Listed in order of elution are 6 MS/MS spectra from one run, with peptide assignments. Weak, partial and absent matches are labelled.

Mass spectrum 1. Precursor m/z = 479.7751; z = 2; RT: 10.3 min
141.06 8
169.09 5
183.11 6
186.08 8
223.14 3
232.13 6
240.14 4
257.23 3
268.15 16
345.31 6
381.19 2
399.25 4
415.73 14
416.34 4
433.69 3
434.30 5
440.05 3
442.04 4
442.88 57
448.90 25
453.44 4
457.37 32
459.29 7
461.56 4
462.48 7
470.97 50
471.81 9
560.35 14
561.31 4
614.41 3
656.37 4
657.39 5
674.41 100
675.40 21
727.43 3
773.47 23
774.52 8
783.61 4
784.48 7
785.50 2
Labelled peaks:
y6 674.41
prec-H2O 2+ 470.97
y7 773.47
y6 isotope 675.40
b2-NH3 268.15
y5 560.35
y7 isotope 774.52
b1 186.08
b7 784.48
y4 459.29
y2 232.13
y3 345.31
y6-NH3 657.39
b3 399.25
y6-H2O 656.37
y5 isotope 561.31
b6 727.43
b5 614.41
a2 257.23
b7 isotope 785.50
b3-H2O 381.19
Top hit: (cam)-KVNTNLGR (confidence 65%); or K(cam)VNTNLGR (confidence 20%)
The site of the modification is ambiguous.
Measured neutral mass: 957.536 Da

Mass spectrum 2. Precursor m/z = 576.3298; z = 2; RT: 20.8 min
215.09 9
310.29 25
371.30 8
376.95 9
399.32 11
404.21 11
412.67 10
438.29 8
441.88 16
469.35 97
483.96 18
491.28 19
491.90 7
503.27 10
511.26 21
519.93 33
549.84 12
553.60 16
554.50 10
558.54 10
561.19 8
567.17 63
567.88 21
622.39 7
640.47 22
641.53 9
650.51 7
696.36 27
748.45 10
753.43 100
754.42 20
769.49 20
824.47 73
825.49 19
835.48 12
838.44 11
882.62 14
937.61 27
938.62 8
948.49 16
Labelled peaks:
y7 753.43
y9 2+ 469.35
y8 824.47
prec-H2O 2+ 567.17
y10 2+ 519.93
y6 696.36
y9 937.61
b3-H2O 310.29
y4 511.26
y7 isotope 754.42
y8 isotope 825.49
b10 948.49
b9 835.48
b4 399.32
y8 2+ 412.67
b2 215.09
b5-H2O 438.29
y9 isotope 938.62
a4 371.30
y5-NH3 622.39
Top hit: ITIAGGQGHLK(cam) (confidence 35%); or ITIAGGQGH(cam)LK (confidence 30%)
The site of the modification is ambiguous.
Measured neutral mass: 1150.645 Da

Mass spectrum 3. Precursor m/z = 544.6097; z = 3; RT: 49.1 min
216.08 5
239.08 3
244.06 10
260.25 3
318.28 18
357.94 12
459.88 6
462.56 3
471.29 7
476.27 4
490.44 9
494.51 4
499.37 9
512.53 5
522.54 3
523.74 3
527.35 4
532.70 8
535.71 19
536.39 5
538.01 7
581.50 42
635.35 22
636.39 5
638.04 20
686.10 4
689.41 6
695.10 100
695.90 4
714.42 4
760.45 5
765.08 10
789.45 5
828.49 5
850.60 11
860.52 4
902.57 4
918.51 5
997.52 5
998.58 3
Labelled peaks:
y12 2+ 695.10
y10 2+ 581.50
y5 635.35
y11 2+ 638.04
y5 2+ 318.28
b6 2+ or b3 357.94
b2 244.06
b9-H2O 2+ 490.44
b9 2+ 499.37
b4 471.29
y8 2+ 459.88
y5 isotope 636.39
b9 997.52
a2 216.08
y8 918.51
b6 714.42
b9 isotope 998.58
Top hit: (cam)-GENISRPSVPESFR (confidence 35%)
Measured neutral mass: 1630.807 Da

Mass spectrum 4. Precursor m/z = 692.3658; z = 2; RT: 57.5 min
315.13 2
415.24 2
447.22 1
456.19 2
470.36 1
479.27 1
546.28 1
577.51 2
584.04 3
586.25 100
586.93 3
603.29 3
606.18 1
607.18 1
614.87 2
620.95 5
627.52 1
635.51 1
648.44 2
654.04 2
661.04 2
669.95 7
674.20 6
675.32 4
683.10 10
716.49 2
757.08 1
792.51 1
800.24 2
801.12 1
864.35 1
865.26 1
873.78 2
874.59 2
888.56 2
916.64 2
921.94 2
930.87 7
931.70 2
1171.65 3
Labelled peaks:
y11 2+ 586.25
prec-H2O 2+ 683.10
y11 1171.65
y5 603.29
y6 716.49
Top hit: LVPGEGN(deam)ITVNNR (confidence 55%)
Measured neutral mass: 1382.717 Da

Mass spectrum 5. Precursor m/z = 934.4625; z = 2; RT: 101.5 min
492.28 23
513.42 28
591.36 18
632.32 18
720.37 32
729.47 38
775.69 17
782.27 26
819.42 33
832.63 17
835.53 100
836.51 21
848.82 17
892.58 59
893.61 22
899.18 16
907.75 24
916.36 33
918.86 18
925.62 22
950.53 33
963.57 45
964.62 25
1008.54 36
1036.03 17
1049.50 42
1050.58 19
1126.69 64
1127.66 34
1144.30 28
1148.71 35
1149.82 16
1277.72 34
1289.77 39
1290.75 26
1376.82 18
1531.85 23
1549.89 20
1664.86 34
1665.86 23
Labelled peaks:
y9 1126.69
y7 892.58
y8 963.57
y10 1289.77
y6 729.47
y9 isotope 1127.66
y4 513.42
y10 isotope 1290.75
y8 isotope 964.62
y12-H2O 1531.85
y7 isotope 893.61
y12 1549.89
y12 2+ 775.69
Top hit: GIFEMYYAYSEPIKR via the M+1 peak (confidence 99%)
Mods: none | Formula: C88H127N19O24S | Calculated monoisotopic mass: 1865.9022 Da | Measured neutral mass: 1866.910 Da (M+1 peak)

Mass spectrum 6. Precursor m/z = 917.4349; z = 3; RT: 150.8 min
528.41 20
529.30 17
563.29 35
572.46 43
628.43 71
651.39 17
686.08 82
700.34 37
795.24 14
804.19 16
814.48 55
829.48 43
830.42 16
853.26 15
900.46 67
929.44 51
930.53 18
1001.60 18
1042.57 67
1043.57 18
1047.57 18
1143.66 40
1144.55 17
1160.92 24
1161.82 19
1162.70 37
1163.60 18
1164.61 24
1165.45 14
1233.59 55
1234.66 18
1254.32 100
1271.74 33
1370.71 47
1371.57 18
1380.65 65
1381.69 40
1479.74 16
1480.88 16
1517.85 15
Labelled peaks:
b21 2+ 1254.32
b11 2+ 686.08
b5 628.43
y8 900.46
b8 1042.57
y12 1380.65
y11 1233.59
b6 814.48
b7 929.44
b11 1370.71
y7 829.48
b9 2+ 572.46
b9 1143.66
y12 isotope 1381.69
y10 1162.70
y6 700.34
b10 1271.74
y4 528.41
y10 isotope 1163.60
y11 isotope 1234.66
b7 isotope 930.53
b11 isotope 1371.57
y9 1047.57
b8 isotope 1043.57
y13 1479.74
y13 isotope 1480.88
y7 isotope 830.42
b12 1517.85
b13 2+ 795.24
Top hit: (cam)-REDAVWDLTQVFADFAEGDFHPK (confidence 60%); or RED(cam)AVWDLTQVFADFAEGDFHPK (confidence 5%); or RE(cam)DAVWDLTQVFADFAEGDFHPK (confidence 5%)
The site of the modification is ambiguous.
Measured neutral mass: 2749.283 Da

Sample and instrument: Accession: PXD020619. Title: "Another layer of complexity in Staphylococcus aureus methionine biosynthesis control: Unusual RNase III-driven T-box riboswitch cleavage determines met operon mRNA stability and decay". Derived from Staphylococcus aureus subsp. aureus str. Newman. Recorded for this sample: strain: Newman; material: cells; medium: chemically defined medium without methionine; treatment: methionine addition after methionine deprivation; dose: 10 mM methionine; time: 240 min after methionine addition; method: Orbitrap Elite, label-free. Cleaved with trypsin. Fragmentation mode: CID. Fragment masses are of low resolution, good to about 0.5 m/z.